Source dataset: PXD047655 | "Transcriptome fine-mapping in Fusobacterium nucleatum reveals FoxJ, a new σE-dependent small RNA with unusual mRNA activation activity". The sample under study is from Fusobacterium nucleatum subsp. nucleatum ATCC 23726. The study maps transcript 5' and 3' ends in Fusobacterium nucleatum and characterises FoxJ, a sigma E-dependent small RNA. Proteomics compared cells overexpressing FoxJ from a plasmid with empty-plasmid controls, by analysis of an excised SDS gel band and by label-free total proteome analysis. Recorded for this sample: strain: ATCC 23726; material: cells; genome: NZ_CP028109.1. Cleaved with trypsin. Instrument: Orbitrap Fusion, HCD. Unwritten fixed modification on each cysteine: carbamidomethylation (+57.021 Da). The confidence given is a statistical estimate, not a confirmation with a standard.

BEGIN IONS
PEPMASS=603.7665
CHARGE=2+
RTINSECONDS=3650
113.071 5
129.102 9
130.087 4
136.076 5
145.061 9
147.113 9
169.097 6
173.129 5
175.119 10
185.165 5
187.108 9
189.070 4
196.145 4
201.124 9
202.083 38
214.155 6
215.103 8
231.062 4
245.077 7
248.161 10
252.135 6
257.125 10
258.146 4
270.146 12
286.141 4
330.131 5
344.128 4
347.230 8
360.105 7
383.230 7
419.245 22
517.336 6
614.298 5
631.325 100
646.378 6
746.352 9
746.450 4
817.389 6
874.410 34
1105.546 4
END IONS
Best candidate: SGGMGADPDMLR
Match confidence: 99%
PTMs: none
Calculated monoisotopic mass: 1205.5169 Da
Protein: ABC transporter, substrate-binding protein, family 5 (HMPREF0397_0770, D5RC35)
Protein positions: 409-420
Protein's organism: Fusobacterium nucleatum
Neutral mass: 1205.518 Da
Order not fixed by the main ion series: S1-G2, P8-D9, M10-L11
Peak annotations:
y1 +R	175.119
y3 +ML	419.245
y5 +PD	631.325
y6 +D	746.352
y7 +A	817.389
y8 +G	874.410
b2 +SG	145.061
b3 +G	202.083
y5-NH3	614.298
internal GM	189.070
internal PDM	344.128
Another precursor seems to contribute: VDDEVEGIVTK (2+), giving y1 147.113, b2 215.103, y2 248.161, b3 330.131, y3 347.230, y5 517.336, y6 646.378